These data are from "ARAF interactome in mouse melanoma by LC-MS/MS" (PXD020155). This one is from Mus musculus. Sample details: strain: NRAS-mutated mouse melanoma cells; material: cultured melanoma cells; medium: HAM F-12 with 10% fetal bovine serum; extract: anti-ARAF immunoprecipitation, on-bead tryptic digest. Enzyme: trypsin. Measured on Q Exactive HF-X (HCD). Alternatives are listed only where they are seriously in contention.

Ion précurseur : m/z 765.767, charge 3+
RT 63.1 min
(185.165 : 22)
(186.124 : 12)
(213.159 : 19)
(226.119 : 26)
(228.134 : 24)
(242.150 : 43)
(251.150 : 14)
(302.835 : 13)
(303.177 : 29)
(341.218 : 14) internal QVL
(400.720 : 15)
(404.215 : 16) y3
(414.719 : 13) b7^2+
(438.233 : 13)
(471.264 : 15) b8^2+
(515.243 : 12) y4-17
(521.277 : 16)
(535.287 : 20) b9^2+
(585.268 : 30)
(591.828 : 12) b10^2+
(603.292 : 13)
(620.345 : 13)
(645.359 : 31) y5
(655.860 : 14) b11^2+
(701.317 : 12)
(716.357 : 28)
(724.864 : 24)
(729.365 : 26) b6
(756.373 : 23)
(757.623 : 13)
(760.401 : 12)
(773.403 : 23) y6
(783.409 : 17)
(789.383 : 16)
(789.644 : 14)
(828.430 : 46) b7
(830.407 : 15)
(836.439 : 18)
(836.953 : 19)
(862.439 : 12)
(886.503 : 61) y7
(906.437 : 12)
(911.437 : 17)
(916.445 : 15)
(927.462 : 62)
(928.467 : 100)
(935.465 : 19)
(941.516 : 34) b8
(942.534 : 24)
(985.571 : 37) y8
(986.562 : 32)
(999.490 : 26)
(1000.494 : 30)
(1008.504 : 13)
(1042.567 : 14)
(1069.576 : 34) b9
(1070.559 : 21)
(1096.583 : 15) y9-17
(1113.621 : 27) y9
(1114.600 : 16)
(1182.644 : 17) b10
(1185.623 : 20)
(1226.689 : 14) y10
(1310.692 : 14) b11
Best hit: SQRTQQVLQLQVLQLQQEK
Estimated confidence: very high, 99%
Modified residues: none | Chemical formula: C98H171N31O32 | Monoisotopic mass: 2294.2706 Da | Matched intensity: 34% | Measured neutral mass: 2294.279 Da | Order taken from the database: S1-Q6, L15-Q16, Q17-K19